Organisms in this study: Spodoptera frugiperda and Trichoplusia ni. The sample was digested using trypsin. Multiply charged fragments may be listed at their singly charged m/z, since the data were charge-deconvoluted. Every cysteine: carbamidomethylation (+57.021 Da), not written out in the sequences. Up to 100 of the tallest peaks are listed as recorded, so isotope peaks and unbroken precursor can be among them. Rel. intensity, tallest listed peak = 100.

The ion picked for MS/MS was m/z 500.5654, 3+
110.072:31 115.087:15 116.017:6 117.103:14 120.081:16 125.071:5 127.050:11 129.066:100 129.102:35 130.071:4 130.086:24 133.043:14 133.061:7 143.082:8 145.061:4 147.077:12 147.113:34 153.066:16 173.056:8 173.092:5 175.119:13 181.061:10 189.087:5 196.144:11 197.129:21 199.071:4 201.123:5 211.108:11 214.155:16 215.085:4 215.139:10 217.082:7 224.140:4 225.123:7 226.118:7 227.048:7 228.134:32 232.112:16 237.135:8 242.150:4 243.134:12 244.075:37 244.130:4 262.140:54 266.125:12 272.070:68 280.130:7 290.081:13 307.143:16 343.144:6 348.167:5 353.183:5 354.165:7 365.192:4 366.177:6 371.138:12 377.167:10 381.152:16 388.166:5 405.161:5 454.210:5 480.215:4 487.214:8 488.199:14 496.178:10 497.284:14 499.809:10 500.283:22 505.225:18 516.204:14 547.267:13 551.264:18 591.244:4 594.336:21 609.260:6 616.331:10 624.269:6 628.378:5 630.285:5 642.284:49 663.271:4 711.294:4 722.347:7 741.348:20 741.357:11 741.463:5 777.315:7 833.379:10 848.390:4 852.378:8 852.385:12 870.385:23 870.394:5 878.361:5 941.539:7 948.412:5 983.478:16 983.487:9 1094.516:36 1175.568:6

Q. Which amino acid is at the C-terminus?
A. It is lysine (K).

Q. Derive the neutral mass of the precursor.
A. In daltons, 1498.674, from (m/z − 1.00728) × 3.

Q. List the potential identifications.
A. ECVQIEVHQDDK, probability 99%

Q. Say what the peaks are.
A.
y1: 147.11
y2: 262.14
y3: 377.17
y3 2+: 189.09
y4: 505.23
y5: 642.28
y6: 741.36
y7: 870.39
y8: 983.48
b2: 290.08
y1-H2O: 129.10
y1-NH3: 130.09
y2-H2O: 244.13
y4-H2O: 487.21
y4-NH3: 488.20
y5-H2O: 624.27
y7-H2O: 852.39
y9-NH3: 1094.52
y9-H2O 2+: 547.27
b2-H2O: 272.07
b3-H2O: 371.14
int EVH-H2O: 348.17
int VHQ: 365.19
int EVH: 366.18
int HQD: 381.15
int CVQ: 388.17
int HQDD: 496.18
immonium H: 110.07
immonium C(cam): 133.04

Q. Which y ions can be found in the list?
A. y1, y2, y3, y4, y5, y6, y7 and y8.

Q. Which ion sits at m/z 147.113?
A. m/z 147.113, ion y1, the last residue (K), charge 1+.

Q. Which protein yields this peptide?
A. Uncharacterized protein LOC118281166 (LOC118281166, A0A9R0E043, Spodoptera frugiperda), residues 57 to 68; number of other genes with the same peptide: 2.

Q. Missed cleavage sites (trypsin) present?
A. None were missed.